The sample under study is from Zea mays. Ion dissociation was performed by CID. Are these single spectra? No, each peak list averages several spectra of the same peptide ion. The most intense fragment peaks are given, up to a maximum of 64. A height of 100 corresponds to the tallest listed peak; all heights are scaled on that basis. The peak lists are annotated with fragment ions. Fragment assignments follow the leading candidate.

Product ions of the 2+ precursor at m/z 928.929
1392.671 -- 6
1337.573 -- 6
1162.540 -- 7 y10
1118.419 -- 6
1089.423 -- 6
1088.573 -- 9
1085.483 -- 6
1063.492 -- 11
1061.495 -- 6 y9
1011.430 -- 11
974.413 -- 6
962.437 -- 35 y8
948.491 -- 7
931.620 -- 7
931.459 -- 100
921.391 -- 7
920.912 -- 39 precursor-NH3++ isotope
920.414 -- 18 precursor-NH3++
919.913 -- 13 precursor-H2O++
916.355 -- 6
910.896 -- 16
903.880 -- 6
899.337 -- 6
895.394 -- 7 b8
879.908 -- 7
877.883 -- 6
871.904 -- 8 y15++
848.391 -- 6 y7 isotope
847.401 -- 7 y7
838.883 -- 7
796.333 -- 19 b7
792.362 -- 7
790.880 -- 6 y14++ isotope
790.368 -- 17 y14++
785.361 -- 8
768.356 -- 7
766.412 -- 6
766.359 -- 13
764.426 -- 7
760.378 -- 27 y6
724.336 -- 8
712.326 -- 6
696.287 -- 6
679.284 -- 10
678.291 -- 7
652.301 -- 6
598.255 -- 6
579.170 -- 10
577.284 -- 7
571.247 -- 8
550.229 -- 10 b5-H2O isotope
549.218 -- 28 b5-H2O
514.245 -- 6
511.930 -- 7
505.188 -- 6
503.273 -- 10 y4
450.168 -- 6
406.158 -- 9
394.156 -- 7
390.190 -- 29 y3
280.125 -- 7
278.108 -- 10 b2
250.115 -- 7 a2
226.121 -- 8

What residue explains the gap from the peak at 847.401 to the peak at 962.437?
The observed gap, 115.036, agrees with the residue mass of aspartate (D), 115.027.

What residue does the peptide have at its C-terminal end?
Residue: lysine (K).

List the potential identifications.
NYTSTQTVDSQEIENK, 99%